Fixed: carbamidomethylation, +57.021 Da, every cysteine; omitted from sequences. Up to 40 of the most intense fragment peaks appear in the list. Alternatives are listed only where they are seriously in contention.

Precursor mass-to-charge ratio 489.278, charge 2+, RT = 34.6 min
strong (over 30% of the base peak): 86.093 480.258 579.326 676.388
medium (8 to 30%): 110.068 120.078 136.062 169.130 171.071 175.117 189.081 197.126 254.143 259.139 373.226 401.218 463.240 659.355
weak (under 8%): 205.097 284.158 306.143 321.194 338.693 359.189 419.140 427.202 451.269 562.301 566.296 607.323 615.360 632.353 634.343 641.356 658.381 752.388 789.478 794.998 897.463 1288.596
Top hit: STIPVGFTR, probability 0.99
PTMs: none
Matched intensity: 71%
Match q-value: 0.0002
Precursor neutral mass: 976.541 Da
Peak labels:
120.078: immonium F
169.130: PV-CO internal
171.071: b2-H2O
175.117: y1
189.081: b2
197.126: PV internal
205.097: GF internal
259.139: y2-NH3
284.158: b3-H2O
306.143: GFT internal
338.693: y6²⁺
401.218: PVGF internal
463.240: y4-NH3
480.258: y4
562.301: y5-NH3
579.326: y5
658.381: y6-H2O
659.355: y6-NH3
676.388: y6
789.478: y7

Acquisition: Proteins were cut into peptides with trypsin.